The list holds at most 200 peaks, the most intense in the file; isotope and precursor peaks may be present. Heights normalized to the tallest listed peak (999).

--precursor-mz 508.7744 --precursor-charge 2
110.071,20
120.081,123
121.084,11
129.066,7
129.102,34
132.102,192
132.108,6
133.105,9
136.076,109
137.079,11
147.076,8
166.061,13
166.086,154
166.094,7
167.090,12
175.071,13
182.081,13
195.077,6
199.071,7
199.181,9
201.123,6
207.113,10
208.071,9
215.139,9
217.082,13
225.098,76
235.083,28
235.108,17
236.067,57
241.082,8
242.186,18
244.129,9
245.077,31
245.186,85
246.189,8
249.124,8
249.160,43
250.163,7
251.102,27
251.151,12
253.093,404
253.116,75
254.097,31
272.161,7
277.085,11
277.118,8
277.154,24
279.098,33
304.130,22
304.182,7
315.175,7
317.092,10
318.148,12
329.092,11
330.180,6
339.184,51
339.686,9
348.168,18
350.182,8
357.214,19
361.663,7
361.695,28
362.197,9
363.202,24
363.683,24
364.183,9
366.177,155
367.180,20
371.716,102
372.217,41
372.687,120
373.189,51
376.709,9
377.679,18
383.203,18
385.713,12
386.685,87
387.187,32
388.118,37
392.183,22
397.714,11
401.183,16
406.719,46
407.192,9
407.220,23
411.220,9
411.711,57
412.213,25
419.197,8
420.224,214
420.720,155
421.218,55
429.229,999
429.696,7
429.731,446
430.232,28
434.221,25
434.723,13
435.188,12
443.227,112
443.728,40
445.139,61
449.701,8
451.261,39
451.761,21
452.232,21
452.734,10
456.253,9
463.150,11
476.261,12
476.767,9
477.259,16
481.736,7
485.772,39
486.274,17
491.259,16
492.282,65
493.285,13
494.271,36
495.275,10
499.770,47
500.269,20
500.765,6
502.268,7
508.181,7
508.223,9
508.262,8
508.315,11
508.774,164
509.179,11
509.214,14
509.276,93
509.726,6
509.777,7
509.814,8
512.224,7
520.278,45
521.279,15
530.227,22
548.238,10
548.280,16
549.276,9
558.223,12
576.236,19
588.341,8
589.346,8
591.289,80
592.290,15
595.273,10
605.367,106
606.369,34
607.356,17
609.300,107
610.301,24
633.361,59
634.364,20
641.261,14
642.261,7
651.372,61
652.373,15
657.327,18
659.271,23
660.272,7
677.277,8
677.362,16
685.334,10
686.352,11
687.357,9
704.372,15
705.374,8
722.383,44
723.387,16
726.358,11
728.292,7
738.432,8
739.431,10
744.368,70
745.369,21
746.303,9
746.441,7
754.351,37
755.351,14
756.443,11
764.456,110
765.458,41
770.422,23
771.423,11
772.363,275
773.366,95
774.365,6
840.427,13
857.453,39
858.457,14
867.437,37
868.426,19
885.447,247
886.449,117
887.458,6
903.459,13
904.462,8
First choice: DHLKDYLI
Estimated confidence: 99%
Modified residues: none
Formula: C47H73N11O14
Monoisotopic mass: 1015.5338 Da
Mass error: +0.4 ppm
Intensity explained: 46%
Bond coverage: 7 of 7
Order not fixed by the main ion series: none
Annotation: b2 (253.093) | b6 (772.363) | b7 (885.447) | y1 (132.102) | precursor++ (508.774) | b3 (366.177) | b7 13C (886.449) | b7++ (443.227) | y6 (764.456) | Y immonium (136.076) | b5 (609.300) | b6 13C (773.366) | precursor++ 13C (509.276) | b6++ (386.685) | y2 (245.186) | b5-H2O (591.289) | a2 (225.098) | a6 (744.368) | y5 (651.372) | y5-H2O (633.361) | precursor-H2O++ (499.770) | internal-LKDY (520.278) | internal-YL-CO (249.160) | y6 13C (765.458) | b7++ 13C (443.728) | y7++ (451.261) | a7 (857.453) | b7-H2O (867.437) | b6-H2O (754.351) | b4 (494.271) | internal-DY (279.098) | b6++ 13C (387.187) | b2 13C (254.097) | b2-H2O (235.083) | internal-DY-CO (251.102) | b7-H2O++ (434.221) | b5 13C (610.301) | internal-YL (277.154) | internal-DYL (392.183) | a6 13C (745.369) | y7++ 13C (451.761) | b3 13C (367.180) | y5-H2O 13C (634.364) | precursor-H2O++ 13C (500.269) | H immonium (110.071) | internal-LKD (357.214) | b7-NH3 (868.426) | internal-LK (242.186) | b3-H2O (348.168) | b6-H2O++ (377.679) | y5 13C (652.373) | b5-H2O 13C (592.290) | internal-LKDY 13C (521.279) | a7 13C (858.457) | b6-H2O 13C (755.351) | b7-H2O++ 13C (434.723) | internal-HL (251.151) | b4-H2O (476.261) | Y immonium 13C (137.079) | b4 13C (495.275) | internal-KDY (407.192) | internal-KD (244.129) | y1 13C (133.105) | y2 13C (246.189) | y6-H2O (746.441) | precursor++ 13C2 (509.777) | internal-YL-CO 13C (250.163) | b6 13C2 (774.365) | b7 13C2 (887.458)

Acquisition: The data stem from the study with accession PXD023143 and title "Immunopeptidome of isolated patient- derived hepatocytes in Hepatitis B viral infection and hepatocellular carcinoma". The sample was obtained from Homo sapiens. Experimental condition: extract: HLA-I bound peptides (immunoprecipitation). The workflow contained no protease digestion step. Instrument used: Orbitrap Fusion Lumos. Fragmentation used: HCD.